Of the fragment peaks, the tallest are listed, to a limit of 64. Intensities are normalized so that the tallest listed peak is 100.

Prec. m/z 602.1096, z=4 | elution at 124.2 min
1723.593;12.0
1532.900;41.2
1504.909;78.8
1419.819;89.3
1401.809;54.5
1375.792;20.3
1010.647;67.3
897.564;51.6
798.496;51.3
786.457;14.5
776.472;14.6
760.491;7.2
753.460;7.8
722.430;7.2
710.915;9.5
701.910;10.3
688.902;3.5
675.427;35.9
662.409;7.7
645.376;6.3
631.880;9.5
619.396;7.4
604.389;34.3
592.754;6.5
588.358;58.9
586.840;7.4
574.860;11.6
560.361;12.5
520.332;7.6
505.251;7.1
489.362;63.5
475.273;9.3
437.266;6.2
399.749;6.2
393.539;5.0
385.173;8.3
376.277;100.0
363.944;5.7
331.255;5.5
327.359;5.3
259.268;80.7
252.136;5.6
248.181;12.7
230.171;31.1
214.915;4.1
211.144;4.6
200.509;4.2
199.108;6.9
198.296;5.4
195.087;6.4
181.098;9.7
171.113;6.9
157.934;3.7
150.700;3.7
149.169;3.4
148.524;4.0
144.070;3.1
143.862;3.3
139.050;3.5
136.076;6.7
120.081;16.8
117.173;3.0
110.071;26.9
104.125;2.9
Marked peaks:
ion	m/z
H immonium	110.071
GL internal	171.113
PT-H2O internal	181.098
HG internal	195.087
PT internal	199.108
LP internal	211.144
cleaved tag	230.171
y1	376.277
PTAD internal	385.173
y6(2+)	437.266
b3	475.273
y2	489.362
a4	560.361
b4	588.358
y3	604.389
y4	675.427
y5	776.472
b6	798.496
b7	897.564
b8	1010.647
b13-H2O	1401.809
b13	1419.819
a14	1504.909
b14	1532.900
Sequences that fit:
1. [TMT6plex]-STGLPLVLHGGTGIPTADIK[TMT6plex] 99%
PTMs: a TMT 6/10/11-plex tag on the N-terminus and a TMT 6/10/11-plex tag on K20
Precursor mass error: -0.1 ppm
Explained intensity: 71%
Backbone bonds with an ion: 12 of 19
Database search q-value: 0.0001
Protein: Probable fructose-bisphosphate aldolase (fbaA, P13243)
Taxon: Bacillus subtilis
Precursor neutral mass: 2404.409 Da
Residues the ladder does not order: S1-G3, P5-L6, H9-G13

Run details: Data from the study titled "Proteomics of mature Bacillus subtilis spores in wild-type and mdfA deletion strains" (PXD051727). The sample is from Bacillus subtilis PY79. Sample details: strain: PY79; material: mature spores; extract: high pH reversed-phase peptide fraction; fraction: 6. Proteolysis was carried out with trypsin. The instrument was Orbitrap Fusion.